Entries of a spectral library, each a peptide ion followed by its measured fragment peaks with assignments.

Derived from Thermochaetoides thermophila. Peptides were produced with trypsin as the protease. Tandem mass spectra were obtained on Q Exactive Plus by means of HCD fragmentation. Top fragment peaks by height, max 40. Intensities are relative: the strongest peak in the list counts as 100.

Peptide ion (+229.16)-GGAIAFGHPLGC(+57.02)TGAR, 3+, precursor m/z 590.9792
110.071 56 immonium H
120.081 11 immonium F
167.092 8 internal GH-CO
175.119 6 y1
183.149 7 internal PL-CO
195.087 3 internal GH
211.144 3 internal PL
230.170 5 tag ion
248.180 3
404.224 2 y4
415.249 10 b3
416.210 10 y8 2+
448.250 8
456.765 12
470.763 8 b8 2+
475.734 3 y9-H2O 2+
489.822 3
500.338 4 a4
528.333 20 b4
564.255 3 y5
571.375 2 a5
582.316 2
599.370 37 b5
605.344 3
621.276 25 y6
692.348 4
718.445 4 a6
734.357 17 y7
746.439 22 b6
802.459 3
803.460 67 b7
813.403 3 y8-H2O
814.389 5 y8-NH3
831.413 100 y8
865.461 3
912.525 6 a8
940.518 5 b8
968.472 2 y9
1024.512 2
1025.499 5 y10
Confidence in the match: secure, 99%

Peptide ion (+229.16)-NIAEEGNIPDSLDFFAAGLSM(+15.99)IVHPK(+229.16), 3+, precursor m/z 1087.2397
120.080 6 immonium F
230.170 5 tag ion
300.118 7 internal PDS
305.696 4 y3 2+
344.212 5 b1
376.274 9 y1
457.296 6 b2
472.324 4
473.327 77 y2
510.222 6
528.229 33 internal PDSLD
528.332 7 b3
535.786 5
592.375 4 y3-H2O
610.386 23 y3
613.858 5 y9 2+
647.303 4
657.297 10
657.376 12 b4
675.297 6 internal PDSLDF
709.455 12 y4
786.418 12 b5
822.538 6 y5
843.440 8 b6
929.488 6 a7
957.482 51 b7
992.608 10 y7-CH4SO
1042.571 8 a8
1056.606 8 y7
1069.568 4
1070.566 100 b8
1091.512 6
1162.713 8 y9-CH4SO
1204.594 5
1226.710 7 y9
1233.750 6 y10-CH4SO
1282.644 5 b10
1297.749 6 y10
1304.789 5 y11-CH4SO
1368.782 5 y11
Confidence in the match: secure, 99%

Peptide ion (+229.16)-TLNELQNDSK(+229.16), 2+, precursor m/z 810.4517
173.470 10
230.169 91 tag ion
248.180 20
303.222 10 a1
331.217 34 b1
376.275 27 y1
444.301 22 b2
463.307 100 y2
473.328 28
558.343 23 b3
578.333 13 y3
659.395 17 a4
687.386 56 b4
692.375 34 y4
715.884 11
772.476 16 a5
774.417 10
788.482 32
788.969 20
800.470 35 b5
801.453 55 precursor-H2O 2+
801.943 94 precursor-NH3 2+
803.408 10 y5-NH3
820.435 26 y5
928.529 27 b6
933.520 33 y6
1042.570 11 b7
1059.547 11
1062.560 14 y7
1157.596 63 b8
1176.602 30 y8
1262.648 11
1289.689 23 y9
1390.735 17
1445.757 13
1446.754 14
1447.762 14
1461.771 18
1462.773 58
1463.776 62
Confidence in the match: secure, 99%